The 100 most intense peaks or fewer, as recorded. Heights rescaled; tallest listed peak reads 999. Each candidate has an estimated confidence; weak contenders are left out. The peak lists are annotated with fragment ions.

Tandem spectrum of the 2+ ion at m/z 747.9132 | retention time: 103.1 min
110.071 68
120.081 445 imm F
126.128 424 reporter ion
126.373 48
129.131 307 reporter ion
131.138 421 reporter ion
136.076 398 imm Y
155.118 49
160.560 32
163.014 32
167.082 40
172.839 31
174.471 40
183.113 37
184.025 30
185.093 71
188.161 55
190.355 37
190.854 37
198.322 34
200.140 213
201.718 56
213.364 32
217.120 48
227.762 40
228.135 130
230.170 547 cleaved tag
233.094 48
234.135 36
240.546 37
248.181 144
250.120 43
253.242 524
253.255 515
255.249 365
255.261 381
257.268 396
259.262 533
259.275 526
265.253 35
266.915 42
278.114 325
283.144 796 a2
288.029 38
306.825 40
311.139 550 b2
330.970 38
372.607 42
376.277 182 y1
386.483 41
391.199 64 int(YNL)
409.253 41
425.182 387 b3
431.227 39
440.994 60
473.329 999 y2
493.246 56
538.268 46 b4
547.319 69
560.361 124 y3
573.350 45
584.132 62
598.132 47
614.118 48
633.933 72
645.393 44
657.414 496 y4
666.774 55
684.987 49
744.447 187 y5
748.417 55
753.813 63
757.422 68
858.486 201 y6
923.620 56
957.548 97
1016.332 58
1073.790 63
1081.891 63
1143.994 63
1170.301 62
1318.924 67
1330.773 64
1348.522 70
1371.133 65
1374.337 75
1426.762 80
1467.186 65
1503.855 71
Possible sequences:
  FYNLVNSPSPK[+229.1629] (99%)
Mods: a TMT 6/10/11-plex tag on K11 | Formula: C67[13C]4H108N15[15N]O19 | Bond coverage: 9 of 10 | Measured neutral mass: 1493.812 Da | Order taken from the database: F1-Y2

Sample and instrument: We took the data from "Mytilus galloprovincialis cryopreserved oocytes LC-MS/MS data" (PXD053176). The sample was prepared from Mytilus galloprovincialis. Experimental condition: material: oocytes; multiplexed conditions: seawater control, DMSO 1.5 M, ethylene glycol 1.5 M, each cryoprotectant with flash freezing or monitored slow freezing; fraction: 6. Protease: trypsin. Instrument: LTQ Orbitrap Elite.